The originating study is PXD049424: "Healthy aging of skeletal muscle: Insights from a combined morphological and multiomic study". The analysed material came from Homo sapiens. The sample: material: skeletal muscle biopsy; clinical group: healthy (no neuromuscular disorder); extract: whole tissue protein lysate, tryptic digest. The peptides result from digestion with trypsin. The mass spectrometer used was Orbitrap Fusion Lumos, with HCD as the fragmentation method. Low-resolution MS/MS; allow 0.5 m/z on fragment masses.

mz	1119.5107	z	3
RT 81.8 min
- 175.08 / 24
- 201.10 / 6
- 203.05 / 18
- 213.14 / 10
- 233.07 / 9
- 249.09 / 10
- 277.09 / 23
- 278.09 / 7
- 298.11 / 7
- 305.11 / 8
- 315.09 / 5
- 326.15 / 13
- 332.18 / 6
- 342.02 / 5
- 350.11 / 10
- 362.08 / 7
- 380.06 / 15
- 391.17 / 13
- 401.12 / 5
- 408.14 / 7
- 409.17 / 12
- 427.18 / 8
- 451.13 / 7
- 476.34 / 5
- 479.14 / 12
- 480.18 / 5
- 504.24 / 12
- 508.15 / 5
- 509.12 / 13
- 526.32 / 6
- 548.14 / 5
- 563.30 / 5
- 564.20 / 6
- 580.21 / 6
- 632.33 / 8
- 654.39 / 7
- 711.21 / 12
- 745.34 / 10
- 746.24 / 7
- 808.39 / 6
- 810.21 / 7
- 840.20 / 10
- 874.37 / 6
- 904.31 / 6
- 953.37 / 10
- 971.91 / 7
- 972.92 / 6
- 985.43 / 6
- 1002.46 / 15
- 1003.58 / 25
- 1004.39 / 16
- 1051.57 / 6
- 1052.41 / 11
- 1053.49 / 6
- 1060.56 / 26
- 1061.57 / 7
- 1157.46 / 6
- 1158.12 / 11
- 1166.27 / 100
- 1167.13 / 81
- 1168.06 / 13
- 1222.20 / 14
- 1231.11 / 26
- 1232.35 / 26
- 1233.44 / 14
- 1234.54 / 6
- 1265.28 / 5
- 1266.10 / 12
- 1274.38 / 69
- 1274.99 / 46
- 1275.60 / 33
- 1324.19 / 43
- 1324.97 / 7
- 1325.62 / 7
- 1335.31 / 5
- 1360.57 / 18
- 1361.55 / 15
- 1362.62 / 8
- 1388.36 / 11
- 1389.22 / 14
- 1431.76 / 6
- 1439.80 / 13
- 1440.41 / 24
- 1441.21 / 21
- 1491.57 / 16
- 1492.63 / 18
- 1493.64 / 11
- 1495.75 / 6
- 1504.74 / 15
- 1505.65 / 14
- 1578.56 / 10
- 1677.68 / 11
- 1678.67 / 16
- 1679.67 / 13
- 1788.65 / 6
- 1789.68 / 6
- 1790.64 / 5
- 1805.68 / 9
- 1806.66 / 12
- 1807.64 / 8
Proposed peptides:
1. AMFECEVSEPDITVQWMKDDQELQITDR (99%)
Precursor mass error: +1.7 ppm
Intensity explained: 38%
Bonds covered: 20 of 27
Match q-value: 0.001
Protein: Titin (TTN, Q8WZ42)
Species: Homo sapiens
Measured neutral mass: 3355.510 Da
Residues whose order the peaks leave open: A1-M2, S8-E9, P10-I12, K18-D20, T26-D27
Peak annotations: 1166.27 -> y19++; 1274.38 -> y21++; 1003.58 -> y16++; 175.08 -> y1; 203.05 -> b2; 1492.63 -> y12 13C; 1360.57 -> y11; 1491.57 -> y12; 1361.55 -> y11 13C; 1002.46 -> y8; 391.17 -> y3; 1439.80 -> y24++; 711.21 -> b6; 504.24 -> y4; 1806.66 -> y14 13C; 479.14 -> b4; 1677.68 -> y13; 1052.41 -> y26+++; 1388.36 -> y23++; 840.20 -> b15++; 350.11 -> b3; 953.37 -> y15++; 745.34 -> y6; 1805.68 -> y14; 632.33 -> y5; 451.13 -> a4; 810.21 -> b7; 874.37 -> y7; 564.20 -> b5-H2O; 985.43 -> y8-NH3; 480.18 -> b4 13C